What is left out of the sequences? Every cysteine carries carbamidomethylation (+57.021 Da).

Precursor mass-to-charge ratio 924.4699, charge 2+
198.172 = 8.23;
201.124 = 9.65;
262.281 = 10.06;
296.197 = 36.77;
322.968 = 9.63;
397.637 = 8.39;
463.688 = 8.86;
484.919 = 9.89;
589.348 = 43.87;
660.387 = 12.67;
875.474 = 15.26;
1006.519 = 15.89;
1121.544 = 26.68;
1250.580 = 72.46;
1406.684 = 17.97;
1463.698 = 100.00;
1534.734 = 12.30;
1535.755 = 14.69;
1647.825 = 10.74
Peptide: ISLAGGVEN[Deamidated]MSQAPFAVR
Reliability: near certain, 99%
Calculated mass: 1846.9247 Da
Error: +0.3 ppm
Matched intensity: 84%
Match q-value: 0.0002
From protein: 3-ketoacyl-CoA thiolase, mitochondrial (LOC113502224, A0A7E5WFP5)
Residues: 115-132
Observed mass: 1846.925 Da
Matched peaks:
198.172 = 8.23 unknown;
201.124 = 9.65 b2;
262.281 = 10.06 unknown;
296.197 = 36.77 b3-H2O;
322.968 = 9.63 unknown;
397.637 = 8.39 unknown;
463.688 = 8.86 unknown;
484.919 = 9.89 unknown;
589.348 = 43.87 y5;
660.387 = 12.67 y6;
875.474 = 15.26 y8;
1006.519 = 15.89 y9;
1121.544 = 26.68 y10;
1250.580 = 72.46 y11;
1406.684 = 17.97 y13;
1463.698 = 100.00 y14;
1534.734 = 12.30 y15;
1535.755 = 14.69 unknown;
1647.825 = 10.74 y16

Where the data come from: Species in the dataset: Spodoptera frugiperda and Trichoplusia ni. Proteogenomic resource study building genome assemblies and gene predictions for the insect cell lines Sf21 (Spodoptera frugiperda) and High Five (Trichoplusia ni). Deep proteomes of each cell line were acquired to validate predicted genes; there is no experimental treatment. Conditions of this sample: strain: High Five; material: cells; extract: tryptic peptides, high pH reversed-phase prefractionated; method: MaxQuant Andromeda peak list, HCD FTMS. The digesting enzyme was trypsin. Fragment m/z values are singly charged equivalents where a charge could be assigned, and as recorded otherwise.